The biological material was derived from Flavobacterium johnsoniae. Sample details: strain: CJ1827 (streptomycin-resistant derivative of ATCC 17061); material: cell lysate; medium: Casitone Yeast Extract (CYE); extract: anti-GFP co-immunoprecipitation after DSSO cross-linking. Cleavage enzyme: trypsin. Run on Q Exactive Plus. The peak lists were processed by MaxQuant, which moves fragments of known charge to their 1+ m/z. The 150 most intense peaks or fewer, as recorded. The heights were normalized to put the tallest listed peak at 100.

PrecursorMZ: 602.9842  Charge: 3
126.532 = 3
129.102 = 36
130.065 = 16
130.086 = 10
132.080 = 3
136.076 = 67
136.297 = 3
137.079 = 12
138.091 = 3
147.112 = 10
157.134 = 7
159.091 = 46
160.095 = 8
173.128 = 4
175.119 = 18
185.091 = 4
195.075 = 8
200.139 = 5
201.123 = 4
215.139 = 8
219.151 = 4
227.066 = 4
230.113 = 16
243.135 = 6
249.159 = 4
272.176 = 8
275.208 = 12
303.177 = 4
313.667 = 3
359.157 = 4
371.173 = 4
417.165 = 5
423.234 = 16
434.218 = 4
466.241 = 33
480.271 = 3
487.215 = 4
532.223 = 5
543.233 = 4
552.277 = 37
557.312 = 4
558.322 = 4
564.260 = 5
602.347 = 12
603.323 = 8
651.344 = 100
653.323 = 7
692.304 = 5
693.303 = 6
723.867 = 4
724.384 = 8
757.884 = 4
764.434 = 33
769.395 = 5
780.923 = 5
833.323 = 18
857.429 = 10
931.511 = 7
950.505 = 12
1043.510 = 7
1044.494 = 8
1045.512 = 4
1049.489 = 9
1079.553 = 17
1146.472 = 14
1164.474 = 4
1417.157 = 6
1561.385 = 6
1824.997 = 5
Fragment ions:
175.119: y(1)+
423.234: y(3)+
552.277: y(4)+
651.344: y(5)+
764.434: y(6)+
950.505: y(7)+
1079.553: y(8)+
230.113: b(2)+
359.157: b(3)+
487.215: b(4)+
857.429: b(7)+
1043.510: b(8)+
215.139: int LE-CO
243.135: int LE
159.091: imm. W
160.095: imm. W 13C
First choice: TQEQKLEWIVETFR
Probability: 0.99
Also possible: none close
Modifications: none
Monoisotopic mass: 1805.9312 Da
Precursor error: -0.2 ppm
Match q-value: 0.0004
Taxon: Flavobacterium johnsoniae
Measured neutral mass: 1805.931 Da